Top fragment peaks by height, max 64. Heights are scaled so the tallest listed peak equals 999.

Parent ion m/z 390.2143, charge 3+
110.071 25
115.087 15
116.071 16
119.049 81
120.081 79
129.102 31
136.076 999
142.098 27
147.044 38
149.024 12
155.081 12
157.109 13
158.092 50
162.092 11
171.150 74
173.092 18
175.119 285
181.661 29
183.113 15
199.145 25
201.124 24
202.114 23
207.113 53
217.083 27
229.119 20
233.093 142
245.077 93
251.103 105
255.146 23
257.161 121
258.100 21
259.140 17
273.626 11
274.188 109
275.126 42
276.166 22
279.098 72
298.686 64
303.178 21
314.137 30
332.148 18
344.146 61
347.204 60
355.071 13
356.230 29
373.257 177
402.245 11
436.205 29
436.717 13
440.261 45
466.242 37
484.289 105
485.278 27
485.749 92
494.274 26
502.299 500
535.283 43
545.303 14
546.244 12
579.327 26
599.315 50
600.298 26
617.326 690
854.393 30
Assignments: 175.119 = y1 +R; 440.261 = y4 +PAP; 298.686 = y5 2+ +R; 485.749 = y8 2+ +VC[Carbamidomethyl]D; 535.283 = y9 2+ +V; 199.145 = b2 +VV; 157.109 = y1-H2O; 158.092 = y1-NH3; 255.146 = y2-NH3; 854.393 = y7-NH3; 171.150 = a2
Top candidate: VVVC[Carbamidomethyl]DRPAPR [secure]
Theoretical neutral mass: 1167.6183 Da
Precursor mass error: +2.4 ppm
Backbone bonds with an ion: 5 of 9
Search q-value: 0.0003
Source protein: Universal stress protein Rv1996 (Rv1996, P9WLP1)
Observed mass: 1167.621 Da

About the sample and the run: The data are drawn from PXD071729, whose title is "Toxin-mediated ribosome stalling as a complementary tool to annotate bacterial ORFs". Derived from Mycobacterium tuberculosis H37Rv. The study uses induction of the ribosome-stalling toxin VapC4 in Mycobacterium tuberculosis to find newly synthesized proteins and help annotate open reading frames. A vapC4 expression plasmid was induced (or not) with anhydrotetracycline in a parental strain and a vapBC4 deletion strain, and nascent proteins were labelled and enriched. Digest: trypsin. Instrument for these spectra: Orbitrap Eclipse.